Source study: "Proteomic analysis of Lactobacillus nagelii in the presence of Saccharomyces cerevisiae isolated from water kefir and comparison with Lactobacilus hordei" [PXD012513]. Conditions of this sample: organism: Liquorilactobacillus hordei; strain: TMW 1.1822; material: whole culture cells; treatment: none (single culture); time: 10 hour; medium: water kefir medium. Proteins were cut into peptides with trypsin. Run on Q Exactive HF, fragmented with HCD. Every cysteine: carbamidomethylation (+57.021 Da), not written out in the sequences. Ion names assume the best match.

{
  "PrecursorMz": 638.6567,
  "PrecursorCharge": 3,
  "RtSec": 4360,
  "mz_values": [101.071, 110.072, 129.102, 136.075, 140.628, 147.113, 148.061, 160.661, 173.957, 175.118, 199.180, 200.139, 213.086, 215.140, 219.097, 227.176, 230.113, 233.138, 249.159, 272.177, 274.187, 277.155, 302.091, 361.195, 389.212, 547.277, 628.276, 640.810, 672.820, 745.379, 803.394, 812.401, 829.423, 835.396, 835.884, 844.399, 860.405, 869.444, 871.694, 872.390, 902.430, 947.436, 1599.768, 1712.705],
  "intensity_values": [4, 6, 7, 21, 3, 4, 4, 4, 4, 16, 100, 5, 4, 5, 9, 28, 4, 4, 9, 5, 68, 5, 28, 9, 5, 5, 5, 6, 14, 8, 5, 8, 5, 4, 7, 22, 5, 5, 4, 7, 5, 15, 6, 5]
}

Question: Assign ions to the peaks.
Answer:
imm H 110.072
y1 175.118
a2 199.180
internal TI 215.140
b2 227.176
y2 274.187
y3 389.212
b11-H2O^2+ 640.810
y11^2+ 672.820
y6 745.379
y14-CH4SO^2+ 812.401
y14-H2O^2+ 835.396
y14-NH3^2+ 835.884
y14^2+ 844.399
y7 860.405
y8 947.436

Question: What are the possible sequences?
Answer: IIETIHM(+15.99)ISDENLDVR
Reliability: 99%
Lower-ranked matches: none

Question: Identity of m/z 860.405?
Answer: The signal at m/z 860.405 corresponds to y7, namely the last 7 residues (DENLDVR), charge 1+.